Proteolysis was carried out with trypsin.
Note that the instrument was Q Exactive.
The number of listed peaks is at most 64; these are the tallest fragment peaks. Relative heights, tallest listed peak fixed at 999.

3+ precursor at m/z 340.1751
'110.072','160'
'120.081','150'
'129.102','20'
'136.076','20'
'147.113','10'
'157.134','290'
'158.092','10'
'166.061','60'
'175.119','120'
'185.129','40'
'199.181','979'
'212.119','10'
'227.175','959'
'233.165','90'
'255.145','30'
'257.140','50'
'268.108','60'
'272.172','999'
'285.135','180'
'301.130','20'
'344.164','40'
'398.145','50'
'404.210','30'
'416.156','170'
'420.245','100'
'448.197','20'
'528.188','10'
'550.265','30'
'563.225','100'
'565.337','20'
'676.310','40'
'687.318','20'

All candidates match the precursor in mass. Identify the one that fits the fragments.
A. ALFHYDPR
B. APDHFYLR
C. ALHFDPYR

It is A, ALFHYDPR. Matched b and y ions by option: 6 for A, 1 for B and 3 for C.

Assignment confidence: 98%
Fragment annotation:
110.07	imm. H
120.08	imm. F
136.08	imm. Y
157.13	a2
158.09	y1-NH3
175.12	y1
185.13	b2
255.15	y2-NH3
272.17	y2
344.16	y5++
416.16	int(HYD)
448.20	int(FHY)
550.27	y4
563.23	int(FHYD)
687.32	y5